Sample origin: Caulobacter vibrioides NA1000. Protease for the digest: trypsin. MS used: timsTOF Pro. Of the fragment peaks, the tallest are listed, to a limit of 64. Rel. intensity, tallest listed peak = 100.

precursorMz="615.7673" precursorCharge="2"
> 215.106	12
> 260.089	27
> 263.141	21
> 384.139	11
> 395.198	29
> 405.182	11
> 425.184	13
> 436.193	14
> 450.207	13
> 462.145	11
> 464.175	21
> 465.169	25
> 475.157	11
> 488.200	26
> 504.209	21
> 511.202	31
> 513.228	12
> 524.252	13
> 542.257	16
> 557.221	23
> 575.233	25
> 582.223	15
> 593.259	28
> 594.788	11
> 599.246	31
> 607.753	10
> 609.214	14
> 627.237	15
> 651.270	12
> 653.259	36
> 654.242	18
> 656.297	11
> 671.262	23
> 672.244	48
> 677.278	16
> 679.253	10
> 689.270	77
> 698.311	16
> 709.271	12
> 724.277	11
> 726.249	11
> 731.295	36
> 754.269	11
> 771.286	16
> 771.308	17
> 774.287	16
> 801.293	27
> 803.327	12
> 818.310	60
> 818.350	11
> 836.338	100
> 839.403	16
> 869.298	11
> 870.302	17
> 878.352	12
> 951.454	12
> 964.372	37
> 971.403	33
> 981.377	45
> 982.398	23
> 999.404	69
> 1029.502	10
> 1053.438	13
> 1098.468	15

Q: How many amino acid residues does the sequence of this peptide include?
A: Its length is 11 residues.

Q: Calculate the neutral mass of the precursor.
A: 1229.520 Da, calculated as (m/z − 1.00728) × 2.

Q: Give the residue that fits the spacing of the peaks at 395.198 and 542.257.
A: Delta = 147.059; match: phenylalanine (F) (residue mass 147.068).

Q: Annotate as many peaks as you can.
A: 395.198: y3+, 542.257: y4+, 656.297: y5+, 260.089: b3+, 488.200: b5+, 575.233: b6+, 689.270: b7+, 836.338: b8+, 999.404: b9+, 1098.468: b10+, 215.106: y2-NH3+, 524.252: y4-H2O+, 557.221: b6-H2O+, 671.262: b7-H2O+, 672.244: b7-NH3+, 981.377: b9-H2O+, 982.398: b9-NH3+, 971.403: a9+, 464.175: int DSNF

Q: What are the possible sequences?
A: SGDLDSNFYVN (near certain, 99%)